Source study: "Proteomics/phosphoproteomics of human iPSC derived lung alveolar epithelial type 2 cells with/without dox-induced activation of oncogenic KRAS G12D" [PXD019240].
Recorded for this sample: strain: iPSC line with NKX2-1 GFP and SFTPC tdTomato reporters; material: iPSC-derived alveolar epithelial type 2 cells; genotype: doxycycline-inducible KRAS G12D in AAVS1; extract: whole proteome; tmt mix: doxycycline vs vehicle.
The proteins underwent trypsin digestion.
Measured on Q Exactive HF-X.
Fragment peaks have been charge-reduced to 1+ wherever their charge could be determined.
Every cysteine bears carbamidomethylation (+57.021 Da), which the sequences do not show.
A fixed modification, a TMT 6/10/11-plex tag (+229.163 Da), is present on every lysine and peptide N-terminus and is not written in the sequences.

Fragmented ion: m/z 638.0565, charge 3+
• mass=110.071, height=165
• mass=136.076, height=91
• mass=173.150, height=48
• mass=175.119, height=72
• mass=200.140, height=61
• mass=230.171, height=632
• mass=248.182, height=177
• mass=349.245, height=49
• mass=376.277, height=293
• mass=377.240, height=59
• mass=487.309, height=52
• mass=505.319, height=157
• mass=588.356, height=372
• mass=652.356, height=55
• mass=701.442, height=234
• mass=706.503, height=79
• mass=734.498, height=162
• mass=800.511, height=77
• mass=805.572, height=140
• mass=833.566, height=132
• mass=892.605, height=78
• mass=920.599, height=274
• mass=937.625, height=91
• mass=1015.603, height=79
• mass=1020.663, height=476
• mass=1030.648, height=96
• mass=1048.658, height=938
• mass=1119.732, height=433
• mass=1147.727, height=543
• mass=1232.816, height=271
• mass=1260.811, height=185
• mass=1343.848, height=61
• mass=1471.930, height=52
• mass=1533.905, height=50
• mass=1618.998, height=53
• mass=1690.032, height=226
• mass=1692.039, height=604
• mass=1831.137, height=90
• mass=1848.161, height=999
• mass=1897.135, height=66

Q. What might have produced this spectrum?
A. FKVSQVIM[+15.9949]EK 99%

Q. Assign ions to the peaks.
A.
y1 376.277
y2 505.319
y3 652.356
b1 377.240
b2 734.498
b3 833.566
b4 920.599
b5 1048.658
b6 1147.727
b7 1260.811
y2-H2O 487.309
y3-CH4SO 588.356
y4-CH4SO 701.442
y5-CH4SO 800.511
y7-CH4SO 1015.603
y9-CH4SO 1471.930
b5-H2O 1030.648
b8-CH4SO 1343.848
a1 349.245
a2 706.503
a3 805.572
a4 892.605
a5 1020.663
a6 1119.732
a7 1232.816
tag ion 230.171

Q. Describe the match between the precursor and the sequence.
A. m/z calculated: 638.0563. Resulting error: +0.3 ppm.

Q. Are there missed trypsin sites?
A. The enzyme failed to cut after K2, giving a count of 1.